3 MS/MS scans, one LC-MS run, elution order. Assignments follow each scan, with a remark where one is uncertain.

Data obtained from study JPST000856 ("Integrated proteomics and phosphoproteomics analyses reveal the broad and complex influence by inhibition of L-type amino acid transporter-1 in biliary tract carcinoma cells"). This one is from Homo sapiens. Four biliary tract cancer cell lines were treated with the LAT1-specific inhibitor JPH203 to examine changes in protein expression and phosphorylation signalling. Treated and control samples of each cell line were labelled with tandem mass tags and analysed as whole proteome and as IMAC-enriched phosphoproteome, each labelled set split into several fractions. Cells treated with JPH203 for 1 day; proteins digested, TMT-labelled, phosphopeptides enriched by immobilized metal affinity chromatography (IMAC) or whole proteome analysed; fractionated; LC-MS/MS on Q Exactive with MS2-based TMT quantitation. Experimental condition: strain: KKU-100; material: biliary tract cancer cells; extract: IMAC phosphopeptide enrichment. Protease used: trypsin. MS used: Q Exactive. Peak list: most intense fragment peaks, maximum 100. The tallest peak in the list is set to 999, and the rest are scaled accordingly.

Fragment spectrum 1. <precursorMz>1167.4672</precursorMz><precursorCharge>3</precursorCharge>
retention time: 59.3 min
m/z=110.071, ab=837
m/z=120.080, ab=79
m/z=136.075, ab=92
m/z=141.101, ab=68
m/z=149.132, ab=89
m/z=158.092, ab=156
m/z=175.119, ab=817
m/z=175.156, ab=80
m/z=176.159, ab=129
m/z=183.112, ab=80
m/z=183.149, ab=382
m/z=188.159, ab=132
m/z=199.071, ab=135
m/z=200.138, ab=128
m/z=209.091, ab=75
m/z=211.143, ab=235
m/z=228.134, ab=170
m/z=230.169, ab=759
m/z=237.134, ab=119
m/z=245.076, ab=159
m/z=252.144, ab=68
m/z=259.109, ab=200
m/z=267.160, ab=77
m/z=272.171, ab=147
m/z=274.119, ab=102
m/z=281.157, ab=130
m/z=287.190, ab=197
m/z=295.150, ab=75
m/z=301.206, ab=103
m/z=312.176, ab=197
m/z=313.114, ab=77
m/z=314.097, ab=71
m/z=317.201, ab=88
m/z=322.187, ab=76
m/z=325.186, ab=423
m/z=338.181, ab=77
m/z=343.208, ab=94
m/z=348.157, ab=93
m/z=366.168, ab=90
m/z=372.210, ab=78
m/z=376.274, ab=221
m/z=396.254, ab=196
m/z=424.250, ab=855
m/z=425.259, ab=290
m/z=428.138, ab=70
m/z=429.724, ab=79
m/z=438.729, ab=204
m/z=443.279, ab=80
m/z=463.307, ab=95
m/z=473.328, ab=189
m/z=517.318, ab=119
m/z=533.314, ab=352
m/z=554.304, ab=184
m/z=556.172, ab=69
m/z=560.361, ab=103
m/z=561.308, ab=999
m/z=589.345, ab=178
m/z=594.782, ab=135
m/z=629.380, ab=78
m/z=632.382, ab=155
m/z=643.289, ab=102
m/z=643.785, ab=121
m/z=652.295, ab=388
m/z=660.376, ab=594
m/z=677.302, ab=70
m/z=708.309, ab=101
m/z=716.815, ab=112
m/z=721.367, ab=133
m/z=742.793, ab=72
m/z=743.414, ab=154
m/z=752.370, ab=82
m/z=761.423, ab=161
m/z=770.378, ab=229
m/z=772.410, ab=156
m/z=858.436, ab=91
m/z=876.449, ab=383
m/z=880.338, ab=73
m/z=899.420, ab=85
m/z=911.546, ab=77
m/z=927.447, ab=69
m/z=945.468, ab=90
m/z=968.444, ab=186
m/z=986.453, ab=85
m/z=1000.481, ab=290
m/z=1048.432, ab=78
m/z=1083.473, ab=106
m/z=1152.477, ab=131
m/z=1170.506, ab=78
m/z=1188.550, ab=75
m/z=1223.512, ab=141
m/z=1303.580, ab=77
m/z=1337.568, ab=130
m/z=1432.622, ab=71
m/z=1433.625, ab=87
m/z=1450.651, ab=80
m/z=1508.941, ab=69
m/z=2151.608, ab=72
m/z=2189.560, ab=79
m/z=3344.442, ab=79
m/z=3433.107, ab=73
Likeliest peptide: [TMT6plex]-GHHVTDS[Phospho]ENDEPLNLNAS[Phospho]DS[Phospho]ESEELHR
Probability: 0.85
Assignments:
561.308 → b3
424.250 → b2
110.071 → imm H
175.119 → y1
230.169 → whole tag
660.376 → b4
325.186 → int PLN
652.295 → b10-H3PO4^2
876.449 → b6
183.149 → int PL-CO
533.314 → a3
425.259 → y3
211.143 → int PL
770.378 → y6
438.729 → b6^2
287.190 → b1
312.176 → y2
396.254 → a2
968.444 → y8-H3PO4
554.304 → y4
228.134 → int LN
761.423 → b5
245.076 → int DE
158.092 → y1-NH3
632.382 → a4
743.414 → b5-H2O
594.782 → b9-H3PO4^2
281.157 → b3^2
200.138 → int LN-CO
237.134 → int HV
716.815 → b11-H3PO4^2
1083.473 → y9-H3PO4
858.436 → b6-H2O
945.468 → b7-H3PO4
1433.625 → b11-H3PO4+i
899.420 → y7
752.370 → y6-H2O
429.724 → b6-H2O^2
372.210 → b5-H2O^2
1303.580 → b10-H3PO4
338.181 → int HVT
1188.550 → b9-H3PO4
295.150 → y2-NH3
1432.622 → b11-H3PO4

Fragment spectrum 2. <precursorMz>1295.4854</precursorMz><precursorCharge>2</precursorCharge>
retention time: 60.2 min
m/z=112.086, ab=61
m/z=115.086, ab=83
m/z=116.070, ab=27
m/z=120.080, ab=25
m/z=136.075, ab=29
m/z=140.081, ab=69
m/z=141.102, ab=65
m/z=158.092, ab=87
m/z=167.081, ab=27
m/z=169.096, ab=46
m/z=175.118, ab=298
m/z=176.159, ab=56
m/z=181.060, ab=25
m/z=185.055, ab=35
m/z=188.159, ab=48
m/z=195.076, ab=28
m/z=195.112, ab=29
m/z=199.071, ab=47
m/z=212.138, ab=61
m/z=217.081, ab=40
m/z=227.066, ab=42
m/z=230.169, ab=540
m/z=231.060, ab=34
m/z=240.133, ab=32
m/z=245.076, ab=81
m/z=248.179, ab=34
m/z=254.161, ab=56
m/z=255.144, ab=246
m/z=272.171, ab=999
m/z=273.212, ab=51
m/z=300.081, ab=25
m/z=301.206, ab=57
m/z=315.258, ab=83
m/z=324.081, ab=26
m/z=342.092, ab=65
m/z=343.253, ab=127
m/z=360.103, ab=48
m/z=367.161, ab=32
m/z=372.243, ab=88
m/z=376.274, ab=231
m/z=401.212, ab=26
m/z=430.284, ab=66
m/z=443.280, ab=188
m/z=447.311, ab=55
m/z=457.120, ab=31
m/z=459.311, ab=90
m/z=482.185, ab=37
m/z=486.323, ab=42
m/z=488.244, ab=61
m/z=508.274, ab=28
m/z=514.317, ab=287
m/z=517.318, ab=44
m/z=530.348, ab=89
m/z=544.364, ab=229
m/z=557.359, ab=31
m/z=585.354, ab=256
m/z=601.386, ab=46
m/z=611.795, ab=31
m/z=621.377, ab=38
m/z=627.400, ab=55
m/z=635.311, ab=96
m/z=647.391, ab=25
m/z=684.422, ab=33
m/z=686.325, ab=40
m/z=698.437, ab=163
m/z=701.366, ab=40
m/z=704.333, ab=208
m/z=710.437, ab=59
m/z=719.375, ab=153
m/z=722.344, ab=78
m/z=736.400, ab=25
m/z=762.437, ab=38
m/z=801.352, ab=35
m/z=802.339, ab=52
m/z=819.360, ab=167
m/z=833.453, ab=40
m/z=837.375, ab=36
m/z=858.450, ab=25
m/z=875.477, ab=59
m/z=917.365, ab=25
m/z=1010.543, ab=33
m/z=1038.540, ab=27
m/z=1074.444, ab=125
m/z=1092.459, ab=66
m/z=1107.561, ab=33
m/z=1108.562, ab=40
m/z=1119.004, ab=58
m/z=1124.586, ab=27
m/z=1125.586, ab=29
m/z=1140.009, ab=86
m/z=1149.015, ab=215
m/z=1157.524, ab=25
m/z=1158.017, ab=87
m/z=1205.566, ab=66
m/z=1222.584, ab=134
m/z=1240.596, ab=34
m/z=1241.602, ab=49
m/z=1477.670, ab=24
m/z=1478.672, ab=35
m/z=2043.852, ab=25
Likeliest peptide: [TMT6plex]-LSSSDRYS[Phospho]DAS[Phospho]DDS[Phospho]FSEPR
Probability: 0.95
Assignments:
272.171 → y2
230.169 → whole tag
175.118 → y1
255.144 → y2-NH3
704.333 → y6-H3PO4
819.360 → y7-H3PO4
719.375 → b5
1222.584 → b9-H3PO4
343.253 → b1
635.311 → y5
158.092 → y1-NH3
315.258 → a1
430.284 → b2
488.244 → y4
112.086 → imm R-NH3
875.477 → b6
254.161 → y2-H2O
517.318 → b3
701.366 → b5-H2O
1108.562 → b8-H3PO4+i
1010.543 → a7
1107.561 → b8-H3PO4
611.795 → b9-H3PO4^2
136.075 → imm Y
1038.540 → b7
401.212 → y3
858.450 → b6-NH3
120.080 → imm F

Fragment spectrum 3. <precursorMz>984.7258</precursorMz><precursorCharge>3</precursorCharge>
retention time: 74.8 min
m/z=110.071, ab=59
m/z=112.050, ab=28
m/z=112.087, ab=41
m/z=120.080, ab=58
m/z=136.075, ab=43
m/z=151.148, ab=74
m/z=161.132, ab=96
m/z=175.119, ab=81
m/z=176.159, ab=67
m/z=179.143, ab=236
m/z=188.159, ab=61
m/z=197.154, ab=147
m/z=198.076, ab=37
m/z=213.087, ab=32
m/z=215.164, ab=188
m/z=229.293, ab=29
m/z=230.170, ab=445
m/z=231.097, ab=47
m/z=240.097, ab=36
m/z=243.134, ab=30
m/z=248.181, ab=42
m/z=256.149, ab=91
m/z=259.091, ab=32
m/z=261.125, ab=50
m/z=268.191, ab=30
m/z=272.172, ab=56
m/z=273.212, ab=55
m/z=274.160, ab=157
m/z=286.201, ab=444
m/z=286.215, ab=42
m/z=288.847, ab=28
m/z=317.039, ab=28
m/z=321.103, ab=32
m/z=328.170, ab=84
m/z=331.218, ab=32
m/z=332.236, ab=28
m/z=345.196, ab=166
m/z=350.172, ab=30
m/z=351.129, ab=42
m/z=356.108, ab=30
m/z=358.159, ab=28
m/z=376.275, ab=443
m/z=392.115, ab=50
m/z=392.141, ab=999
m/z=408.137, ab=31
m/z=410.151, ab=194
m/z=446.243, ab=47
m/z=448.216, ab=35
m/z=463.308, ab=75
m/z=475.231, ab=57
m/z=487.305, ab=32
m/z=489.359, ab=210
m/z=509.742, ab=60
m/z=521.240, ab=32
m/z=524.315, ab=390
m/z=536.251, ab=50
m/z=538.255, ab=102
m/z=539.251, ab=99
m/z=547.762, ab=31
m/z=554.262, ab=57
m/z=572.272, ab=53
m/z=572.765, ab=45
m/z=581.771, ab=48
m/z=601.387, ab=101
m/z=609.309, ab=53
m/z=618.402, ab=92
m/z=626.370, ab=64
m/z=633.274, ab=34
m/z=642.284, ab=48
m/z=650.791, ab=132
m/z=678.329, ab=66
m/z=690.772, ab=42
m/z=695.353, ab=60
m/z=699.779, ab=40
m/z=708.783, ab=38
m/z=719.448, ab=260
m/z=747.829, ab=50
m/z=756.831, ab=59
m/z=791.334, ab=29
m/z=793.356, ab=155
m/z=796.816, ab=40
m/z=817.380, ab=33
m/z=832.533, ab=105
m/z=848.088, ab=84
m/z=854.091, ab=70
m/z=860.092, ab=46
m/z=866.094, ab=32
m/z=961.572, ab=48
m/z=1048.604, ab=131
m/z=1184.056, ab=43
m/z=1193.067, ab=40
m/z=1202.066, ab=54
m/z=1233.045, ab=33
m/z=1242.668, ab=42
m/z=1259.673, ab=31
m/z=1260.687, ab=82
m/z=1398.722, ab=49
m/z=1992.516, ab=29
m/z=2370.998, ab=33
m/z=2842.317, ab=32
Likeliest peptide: [TMT6plex]-DTYS[Phospho]DRSGS[Phospho]S[Phospho]S[Phospho]PDSEITELK[TMT6plex]
Probability: 0.35
Other contenders: [TMT6plex]-DTYS[Phospho]DRS[Phospho]GSS[Phospho]S[Phospho]PDSEITELK[TMT6plex] (confidence 0.35); [TMT6plex]-DTYS[Phospho]DRS[Phospho]GS[Phospho]SS[Phospho]PDSEITELK[TMT6plex] (confidence 0.20)
Assignments, assuming the first:
230.170 → whole tag
376.275 → y1
719.448 → y4
489.359 → y2
345.196 → b1
793.356 → b5-H3PO4
1048.604 → y7
832.533 → y5
618.402 → y3
1260.687 → y9
678.329 → b4-H3PO4
475.231 → b6-H3PO4^2
609.309 → b3
961.572 → y6
446.243 → b2
136.075 → imm Y
1242.668 → y9-H2O
112.087 → imm R-NH3